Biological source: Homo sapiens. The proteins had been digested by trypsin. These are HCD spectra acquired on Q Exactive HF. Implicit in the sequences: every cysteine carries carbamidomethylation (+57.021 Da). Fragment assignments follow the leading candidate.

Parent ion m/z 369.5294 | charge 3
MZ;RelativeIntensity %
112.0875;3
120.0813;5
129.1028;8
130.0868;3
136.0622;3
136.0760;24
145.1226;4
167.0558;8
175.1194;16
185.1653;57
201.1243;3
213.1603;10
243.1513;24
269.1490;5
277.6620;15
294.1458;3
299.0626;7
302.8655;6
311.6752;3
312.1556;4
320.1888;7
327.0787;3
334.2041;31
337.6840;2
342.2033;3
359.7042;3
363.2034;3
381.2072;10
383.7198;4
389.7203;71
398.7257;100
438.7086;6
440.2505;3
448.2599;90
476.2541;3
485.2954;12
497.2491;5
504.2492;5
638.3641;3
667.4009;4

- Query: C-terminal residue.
  The residue is arginine (R).

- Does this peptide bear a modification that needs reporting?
  The answer is yes: phosphorylation on S5.

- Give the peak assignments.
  [(175.1194, "y1"), (485.2954, "y4"), (243.1513, "y4^2"), (497.2491, "y8^2"), (213.1603, "b2"), (342.2033, "b3"), (277.6620, "y5-H3PO4^2"), (667.4009, "y6-H3PO4"), (334.2041, "y6-H3PO4^2"), (398.7257, "y7-H3PO4^2"), (438.7086, "y7-H2O^2"), (448.2599, "y8-H3PO4^2"), (185.1653, "a2"), (112.0875, "Imm-R-NH3")]

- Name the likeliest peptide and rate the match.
  LVELS(+79.97)PGRR (confidence 99%)

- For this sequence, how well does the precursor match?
  The m/z should be 369.5288 in theory, so the error is +1.7 ppm.

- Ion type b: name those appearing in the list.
  b2 and b3.